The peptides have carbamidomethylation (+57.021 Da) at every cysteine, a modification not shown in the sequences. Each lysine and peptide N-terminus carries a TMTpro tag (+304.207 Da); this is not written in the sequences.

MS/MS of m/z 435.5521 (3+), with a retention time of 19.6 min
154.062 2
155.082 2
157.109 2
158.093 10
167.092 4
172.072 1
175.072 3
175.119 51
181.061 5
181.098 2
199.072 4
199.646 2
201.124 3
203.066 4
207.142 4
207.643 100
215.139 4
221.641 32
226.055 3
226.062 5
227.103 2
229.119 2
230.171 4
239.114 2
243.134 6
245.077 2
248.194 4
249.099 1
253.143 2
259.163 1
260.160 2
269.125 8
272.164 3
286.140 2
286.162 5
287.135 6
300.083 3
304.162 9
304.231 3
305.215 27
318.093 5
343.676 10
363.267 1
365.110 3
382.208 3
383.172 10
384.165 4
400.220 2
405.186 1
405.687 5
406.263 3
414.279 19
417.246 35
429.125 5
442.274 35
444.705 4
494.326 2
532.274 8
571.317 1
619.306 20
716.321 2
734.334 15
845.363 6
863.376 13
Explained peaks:
| m/z | ion |
|---|---|
| 175.119 | y1 |
| 304.162 | y2 |
| 417.246 | y3 |
| 532.274 | y4 |
| 619.306 | y5 |
| 734.334 | y6 |
| 863.376 | y7 |
| 442.274 | b1 |
| 221.641 | b1^2+ |
| 571.317 | b2 |
| 286.162 | b2^2+ |
| 343.676 | b3^2+ |
| 444.705 | b5^2+ |
| 157.109 | y1-18 |
| 158.093 | y1-17 |
| 287.135 | y2-17 |
| 400.220 | y3-17 |
| 716.321 | y6-18 |
| 845.363 | y7-18 |
| 414.279 | a1 |
| 175.072 | DS-28 internal |
| 201.124 | DL-28 internal |
| 203.066 | DS internal |
| 215.139 | LE-28 internal |
| 229.119 | DL internal |
| 243.134 | LE internal |
| 245.077 | ED internal |
| 300.083 | DSD-18 internal |
| 318.093 | DSD internal |
| 305.215 | cleaved tag |
ID: HEDSDLER, probability 99%
Theoretical neutral mass: 1303.6329 Da
Precursor error: +1.2 ppm
Share of listed intensity explained: 63%
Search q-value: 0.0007
Protein match: Sorting nexin-24 (Snx24, Q5U2S5)
Species: Rattus norvegicus
Residues the ladder does not order: none

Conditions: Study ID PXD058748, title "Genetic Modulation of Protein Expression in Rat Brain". Derived from Rattus norvegicus. Sample details: material: whole brain. The peptides result from digestion with trypsin. The measurements used Orbitrap Fusion as the mass spectrometer and HCD for fragmentation.